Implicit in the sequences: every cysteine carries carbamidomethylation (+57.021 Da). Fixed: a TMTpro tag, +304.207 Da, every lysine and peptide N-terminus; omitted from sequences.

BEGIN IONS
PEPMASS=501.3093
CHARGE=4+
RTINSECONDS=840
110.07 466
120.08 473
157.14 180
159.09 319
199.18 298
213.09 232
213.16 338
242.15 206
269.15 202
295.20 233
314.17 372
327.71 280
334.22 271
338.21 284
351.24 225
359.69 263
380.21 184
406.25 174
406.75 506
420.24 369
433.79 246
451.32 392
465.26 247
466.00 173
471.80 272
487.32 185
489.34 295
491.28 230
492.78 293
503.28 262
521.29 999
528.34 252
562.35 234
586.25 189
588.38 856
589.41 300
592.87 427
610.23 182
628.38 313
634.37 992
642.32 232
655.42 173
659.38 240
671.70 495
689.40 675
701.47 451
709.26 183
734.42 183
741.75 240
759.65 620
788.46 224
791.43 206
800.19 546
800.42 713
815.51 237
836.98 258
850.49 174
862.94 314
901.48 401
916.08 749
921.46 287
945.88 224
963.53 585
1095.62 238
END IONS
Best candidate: DTILAELLQIHK, probability 0.99
Molecular formula: C79[13C]14H158N18[15N]4O25
Calculated mass: 2001.2120 Da
Precursor error: -1.9 ppm
Intensity explained: 33%
Bonds covered: 10 of 11
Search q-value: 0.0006
Protein: Transcriptional regulator ATRX (ATRX, P46100)
Position in protein: 2234-2245
Organism: Homo sapiens
Annotation: b2 521.29; b3 634.37; y2 588.38; y4-NH3++ 406.75; imm H 110.07; y3 701.47; y7++ 592.87; y1 451.32; internal LAE 314.17; b1 420.24; y8++ 628.38; y5++ 471.80; b2-H2O 503.28; y6++ 528.34; y3++ 351.24

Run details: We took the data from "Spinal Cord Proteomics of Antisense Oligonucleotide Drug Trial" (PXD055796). Sample origin: Homo sapiens. Sample conditions: run type: fraction series; material: spinal cord tissue; extract: high-pH reversed-phase peptide fraction; fraction: 25. Proteins were subjected to digestion with trypsin. Fragmentation: HCD; instrument: Orbitrap Astral.